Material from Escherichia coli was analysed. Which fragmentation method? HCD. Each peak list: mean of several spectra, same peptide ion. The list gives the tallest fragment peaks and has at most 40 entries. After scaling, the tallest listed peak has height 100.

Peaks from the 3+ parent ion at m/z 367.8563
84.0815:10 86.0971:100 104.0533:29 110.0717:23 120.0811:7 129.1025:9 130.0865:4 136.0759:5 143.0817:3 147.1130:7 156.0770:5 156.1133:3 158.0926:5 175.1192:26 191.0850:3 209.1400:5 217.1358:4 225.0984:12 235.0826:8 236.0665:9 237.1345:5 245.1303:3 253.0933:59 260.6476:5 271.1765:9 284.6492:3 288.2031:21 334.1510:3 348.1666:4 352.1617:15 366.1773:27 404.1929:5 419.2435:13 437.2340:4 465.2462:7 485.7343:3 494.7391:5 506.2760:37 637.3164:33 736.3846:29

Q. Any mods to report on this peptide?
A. No.

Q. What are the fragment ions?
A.
ion	m/z
y1	175.12
y2	288.20
y3	419.24
y4	506.28
y5	637.32
y6	736.38
y8(2+)	494.74
b3	366.18
b4	465.25
y1-NH3	158.09
y2-NH3	271.18
y4-NH3(2+)	245.13
y8-H2O(2+)	485.73
b3-H2O	348.17
internal HV-CO	209.14
internal DH-CO	225.10
internal HV	237.13
internal DH	253.09
internal DHV	352.16
Imm-L/I	86.10
Imm-M	104.05
Imm-H	110.07

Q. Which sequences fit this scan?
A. IDHVMSMLR 0.99